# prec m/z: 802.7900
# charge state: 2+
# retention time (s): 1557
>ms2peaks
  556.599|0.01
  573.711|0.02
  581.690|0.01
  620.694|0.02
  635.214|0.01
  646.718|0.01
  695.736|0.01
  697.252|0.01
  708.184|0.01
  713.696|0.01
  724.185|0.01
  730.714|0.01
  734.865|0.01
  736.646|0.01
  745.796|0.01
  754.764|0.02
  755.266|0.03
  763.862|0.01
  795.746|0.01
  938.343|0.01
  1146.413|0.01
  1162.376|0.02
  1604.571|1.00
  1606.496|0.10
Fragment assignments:
y8++: 573.711
y10++: 695.736
y8+: 1146.413
precursor+: 1604.571
Best match: DVDEAHY[Phospho]AY[Phospho]SFK
Reliability: long shot, 30%
Also possible: DVDEAHY[Phospho]AYS[Phospho]FK, long shot, 20%; DVDEAHYAY[Phospho]S[Phospho]FK, long shot, 5%; something unlisted, toss-up, 45%

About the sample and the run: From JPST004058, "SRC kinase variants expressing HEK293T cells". The sample was sourced from Homo sapiens. Lysate digested with EasyPep Mini kit; phosphopeptides enriched with High-Select TiO2 kit; LC-MS/MS. Sample conditions: strain: HEK293T; material: cell lysate; extract: TiO2 phosphopeptide enrichment. The peptides come from proteins digested with trypsin.